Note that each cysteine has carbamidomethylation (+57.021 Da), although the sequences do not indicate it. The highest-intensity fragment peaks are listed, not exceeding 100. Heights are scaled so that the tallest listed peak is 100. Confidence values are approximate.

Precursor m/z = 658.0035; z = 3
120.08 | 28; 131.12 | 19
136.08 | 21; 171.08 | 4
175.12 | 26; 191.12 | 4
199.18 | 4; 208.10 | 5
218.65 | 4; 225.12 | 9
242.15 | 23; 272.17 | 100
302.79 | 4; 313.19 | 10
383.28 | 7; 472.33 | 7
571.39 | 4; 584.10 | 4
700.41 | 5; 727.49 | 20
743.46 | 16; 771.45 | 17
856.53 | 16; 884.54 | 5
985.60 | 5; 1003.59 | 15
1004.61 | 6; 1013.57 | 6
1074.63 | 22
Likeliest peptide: IIRPGYAIEYDFFDPR (prob. 90%)
PTMs: none; Mass error: -0.2 ppm; Explained intensity: 57%; Species: Proteus mirabilis
Assigned peaks: 120.08 -> imm. F, 136.08 -> imm. Y, 175.12 -> y1, 199.18 -> a2, 272.17 -> y2, 383.28 -> b3, 700.41 -> b6, 743.46 -> a7, 771.45 -> b7, 884.54 -> b8, 1013.57 -> b9
Probable second peptide in the scan: LQAFEGVVIAIR (2+, m/z 658.39): 242.15 -> b2, 313.19 -> b3, 472.33 -> y4, 571.39 -> y5, 727.49 -> y7, 856.53 -> y8, 1003.59 -> y9, 1074.63 -> y10

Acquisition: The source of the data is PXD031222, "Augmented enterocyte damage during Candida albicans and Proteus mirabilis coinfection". Species in the dataset: Candida albicans and Proteus mirabilis HI4320. The digestion used trypsin. Run on Q Exactive HF.